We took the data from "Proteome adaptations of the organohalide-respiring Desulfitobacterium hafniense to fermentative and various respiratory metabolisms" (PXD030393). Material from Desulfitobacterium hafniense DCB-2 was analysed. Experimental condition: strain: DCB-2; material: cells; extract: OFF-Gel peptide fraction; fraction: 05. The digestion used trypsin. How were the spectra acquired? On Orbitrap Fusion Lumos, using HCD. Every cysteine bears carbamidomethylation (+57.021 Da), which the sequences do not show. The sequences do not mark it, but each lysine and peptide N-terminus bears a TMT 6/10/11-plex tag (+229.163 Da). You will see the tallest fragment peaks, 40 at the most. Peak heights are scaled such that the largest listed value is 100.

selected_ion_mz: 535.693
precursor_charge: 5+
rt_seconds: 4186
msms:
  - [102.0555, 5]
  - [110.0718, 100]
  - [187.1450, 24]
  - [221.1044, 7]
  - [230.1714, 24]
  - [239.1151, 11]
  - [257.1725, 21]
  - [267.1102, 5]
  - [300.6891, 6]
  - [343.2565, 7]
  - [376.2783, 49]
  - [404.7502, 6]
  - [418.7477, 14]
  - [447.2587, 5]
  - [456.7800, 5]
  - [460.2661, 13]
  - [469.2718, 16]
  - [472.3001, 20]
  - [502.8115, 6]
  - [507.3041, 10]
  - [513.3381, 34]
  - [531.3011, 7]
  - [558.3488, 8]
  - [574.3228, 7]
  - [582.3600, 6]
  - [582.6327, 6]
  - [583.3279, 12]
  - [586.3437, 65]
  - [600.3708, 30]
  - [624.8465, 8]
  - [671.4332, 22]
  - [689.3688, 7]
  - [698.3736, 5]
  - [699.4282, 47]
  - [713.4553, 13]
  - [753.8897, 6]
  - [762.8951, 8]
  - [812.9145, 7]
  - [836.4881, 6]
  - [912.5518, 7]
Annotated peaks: 376.2783: y1 +K; 513.3381: y2 +H; 257.1725: y2++; 600.3708: y3 +S; 300.6891: y3++; 713.4553: y4 +L; 912.5518: y6 +AQ; 456.7800: y6++; 507.3041: y7++ +T; 812.9145: y12++; 343.2565: b1 +I; 472.3001: b2 +E; 586.3437: b3 +N; 699.4282: b4 +I; 836.4881: b5 +H; 418.7477: b5++; 469.2718: b6++ +T; 583.3279: b8++ +ID; 698.3736: b10++ +TE; 762.8951: b11++ +E; 582.3600: y3-H2O; 460.2661: b6-H2O++; 574.3228: b8-H2O++; 624.8465: b9-H2O++; 689.3688: b10-H2O++; 753.8897: b11-H2O++; 558.3488: a3; 671.4332: a4; 221.1044: int HT-H2O; 239.1151: int HT; 267.1102: int EH; 102.0555: Imm-E; 110.0718: Imm-H; 230.1714: cleaved tag
Top hit: IENIHTIDTEEHTAQLSHK, near certain
PTMs: only the fixed ones | Chemical formula: C110[13C]8H190N30[15N]2O38 | Intensity explained: 92% | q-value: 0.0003 | Protein: DEAD/DEAH box helicase domain protein (Dhaf_0631, B8FV51) | Precursor neutral mass: 2673.429 Da | Order not fixed by the main ion series: T9-E10, A14-Q15